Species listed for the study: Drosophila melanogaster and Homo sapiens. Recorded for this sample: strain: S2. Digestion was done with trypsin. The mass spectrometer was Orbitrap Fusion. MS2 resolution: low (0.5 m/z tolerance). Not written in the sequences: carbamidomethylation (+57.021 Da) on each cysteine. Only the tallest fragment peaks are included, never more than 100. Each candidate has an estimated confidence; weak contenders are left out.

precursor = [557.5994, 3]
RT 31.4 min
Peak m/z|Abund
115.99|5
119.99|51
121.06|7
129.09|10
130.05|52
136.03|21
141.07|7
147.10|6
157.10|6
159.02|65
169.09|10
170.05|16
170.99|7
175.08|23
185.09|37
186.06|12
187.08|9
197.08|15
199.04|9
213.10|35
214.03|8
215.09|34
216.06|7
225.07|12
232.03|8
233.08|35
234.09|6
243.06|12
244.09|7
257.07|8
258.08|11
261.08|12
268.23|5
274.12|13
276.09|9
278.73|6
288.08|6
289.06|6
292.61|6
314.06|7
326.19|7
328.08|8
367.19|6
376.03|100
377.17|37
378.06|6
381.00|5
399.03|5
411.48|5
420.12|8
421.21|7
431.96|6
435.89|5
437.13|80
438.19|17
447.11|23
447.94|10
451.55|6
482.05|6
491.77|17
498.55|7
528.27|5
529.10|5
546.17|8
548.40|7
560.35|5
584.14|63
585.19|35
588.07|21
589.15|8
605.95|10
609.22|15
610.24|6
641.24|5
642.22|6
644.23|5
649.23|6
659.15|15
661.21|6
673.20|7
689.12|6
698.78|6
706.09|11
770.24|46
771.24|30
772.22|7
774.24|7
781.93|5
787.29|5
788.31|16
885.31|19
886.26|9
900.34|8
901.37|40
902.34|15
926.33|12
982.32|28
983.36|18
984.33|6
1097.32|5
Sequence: ELAPYDPDWFYVR
Confidence in the match: 0.99
Modifications: none; Theoretical neutral mass: 1669.7777 Da; Bond coverage: 10 of 12; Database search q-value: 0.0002; From protein: Small ribosomal subunit protein eS19A (RpS19a, P39018); Position in protein: 44-56; Observed mass: 1669.776 Da
Ion assignments:
437.13 → y(3)
159.02 → imm. W
584.14 → y(4)
119.99 → imm. F
770.24 → y(5)
901.37 → b(8)
215.09 → a(2)
982.32 → y(7)
175.08 → y(1)
136.03 → imm. Y
885.31 → y(6)
983.36 → y(7) M+1
491.77 → y(7)^2
438.19 → y(3) M+1
902.34 → b(8) M+1
274.12 → y(2)
243.06 → b(2)
225.07 → b(2)-H2O
886.26 → y(6) M+1
546.17 → a(5)
257.07 → y(2)-NH3
420.12 → y(3)-NH3
314.06 → b(3)
689.12 → b(6)
1097.32 → y(8)